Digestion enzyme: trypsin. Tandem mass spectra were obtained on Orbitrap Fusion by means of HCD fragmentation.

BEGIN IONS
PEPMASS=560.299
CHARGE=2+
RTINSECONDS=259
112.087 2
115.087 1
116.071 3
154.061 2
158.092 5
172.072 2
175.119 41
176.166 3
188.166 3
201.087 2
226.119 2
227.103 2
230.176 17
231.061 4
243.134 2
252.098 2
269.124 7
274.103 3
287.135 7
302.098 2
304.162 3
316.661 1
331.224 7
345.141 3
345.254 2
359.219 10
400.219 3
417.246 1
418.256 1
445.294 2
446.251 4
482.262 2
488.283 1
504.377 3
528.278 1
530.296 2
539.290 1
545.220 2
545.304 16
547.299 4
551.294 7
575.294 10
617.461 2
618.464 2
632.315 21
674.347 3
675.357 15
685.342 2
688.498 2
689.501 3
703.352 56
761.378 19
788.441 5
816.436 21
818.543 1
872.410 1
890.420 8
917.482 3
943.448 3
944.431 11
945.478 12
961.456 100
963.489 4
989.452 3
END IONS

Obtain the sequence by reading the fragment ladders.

The neutral mass is 1118.583 Da for the 2+ precursor at m/z 560.299.

y ions, from the C-terminus, starting at water plus a proton (19.018):
y1 175.119: +156.101 = R
y2 304.162: +129.043 = E
y3 417.246: +113.084 = L/I
y4 488.283: +71.037 = A
y5 545.304: +57.021 = G
y6 674.347: +129.043 = E
y7 761.378: +87.031 = S
Gap from the last y ion to MH+: 358.21 = E with the terminal +229.16

Beginning at a proton (1.007), read the b ions from the N-terminus:
b1 359.219: +358.212 = E with the terminal +229.16
b2 446.251: +87.032 = S
b3 575.294: +129.043 = E
b4 632.315: +57.021 = G
b5 703.352: +71.037 = A
b6 816.436: +113.084 = L/I
b7 945.478: +129.042 = E
(MH+ - H2O) less the final b ion: 156.10 = R

The matching peptide is [TMT6plex]-ESEGAIER; 1118.577 Da is its calculated mass. Telling L from I takes more than these masses.

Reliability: confident
Assigned peaks: b5 (703.35) | y1 (175.12) | b4 (632.32) | b6 (816.44) | y7 (761.38) | y5 (545.30) | a5 (675.36) | b7 (945.48) | b1 (359.22) | b3 (575.29) | a1 (331.22) | y2-17 (287.14) | prec-18(2+) (551.29) | y1-17 (158.09) | a6 (788.44) | b2 (446.25) | a3 (547.30) | a7 (917.48) | y6 (674.35) | y2 (304.16) | int. SEGA (345.14) | y3-17 (400.22) | int. SEG (274.10) | int. IE (243.13) | imm. R-17 (112.09) | b5-18 (685.34) | a2 (418.26) | y3 (417.25) | y4 (488.28) | y5-17 (528.28)